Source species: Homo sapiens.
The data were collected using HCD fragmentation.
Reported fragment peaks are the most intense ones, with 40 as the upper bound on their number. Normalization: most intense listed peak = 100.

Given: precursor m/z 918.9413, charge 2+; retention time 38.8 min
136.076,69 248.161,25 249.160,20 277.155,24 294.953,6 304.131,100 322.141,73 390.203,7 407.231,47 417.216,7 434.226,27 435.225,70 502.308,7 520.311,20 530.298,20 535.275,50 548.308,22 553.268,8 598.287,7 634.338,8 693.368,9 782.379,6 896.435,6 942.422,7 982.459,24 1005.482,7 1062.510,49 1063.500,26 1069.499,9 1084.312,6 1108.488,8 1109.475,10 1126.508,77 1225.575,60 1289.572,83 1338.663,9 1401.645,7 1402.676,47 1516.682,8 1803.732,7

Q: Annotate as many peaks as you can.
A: 248.161 = y2, 434.226 = y4, 535.275 = y5, 634.338 = y6, 982.459 = y9, 1069.499 = y10, 1126.508 = y11, 1289.572 = y12, 322.141 = b3, 435.225 = b4, 548.308 = b5, 1005.482 = y10-CH4SO, 1062.510 = y11-CH4SO, 1108.488 = y11-H2O, 1109.475 = y11-NH3, 1225.575 = y12-CH4SO, 1338.663 = y13-CH4SO, 304.131 = b3-H2O, 417.216 = b4-H2O, 530.298 = b5-H2O, 693.368 = b6-H2O, 407.231 = a4, 520.311 = a5, 249.160 = int YI-CO, 277.155 = int YI, 136.076 = imm. Y

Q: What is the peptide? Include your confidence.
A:
- GTYILYGSSNM(ox)VTGETK (0.99)